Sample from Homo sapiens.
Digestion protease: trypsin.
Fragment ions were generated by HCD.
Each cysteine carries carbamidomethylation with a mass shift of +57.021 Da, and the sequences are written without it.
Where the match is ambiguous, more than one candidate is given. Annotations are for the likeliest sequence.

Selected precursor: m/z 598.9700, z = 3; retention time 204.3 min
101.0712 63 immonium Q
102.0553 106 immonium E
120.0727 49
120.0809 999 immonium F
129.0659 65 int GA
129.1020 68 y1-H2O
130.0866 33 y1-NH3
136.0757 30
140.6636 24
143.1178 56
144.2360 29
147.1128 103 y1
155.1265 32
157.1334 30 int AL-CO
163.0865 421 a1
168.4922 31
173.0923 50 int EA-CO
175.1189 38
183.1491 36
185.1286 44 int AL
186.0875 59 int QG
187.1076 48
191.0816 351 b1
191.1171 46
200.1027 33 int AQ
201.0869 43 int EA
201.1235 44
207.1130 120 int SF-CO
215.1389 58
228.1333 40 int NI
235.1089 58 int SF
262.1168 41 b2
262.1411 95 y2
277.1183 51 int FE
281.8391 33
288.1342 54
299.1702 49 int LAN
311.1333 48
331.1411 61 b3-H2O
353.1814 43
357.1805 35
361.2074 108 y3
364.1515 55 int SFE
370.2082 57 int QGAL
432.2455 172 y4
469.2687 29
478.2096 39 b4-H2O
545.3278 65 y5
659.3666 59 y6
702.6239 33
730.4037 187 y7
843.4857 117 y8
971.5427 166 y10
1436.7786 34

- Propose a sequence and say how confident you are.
  [Carbamyl]-FASFEAQGALANIAVDK
Posterior probability: 0.99

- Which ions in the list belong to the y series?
  y1, y2, y3, y4, y5, y6, y7, y8 and y10.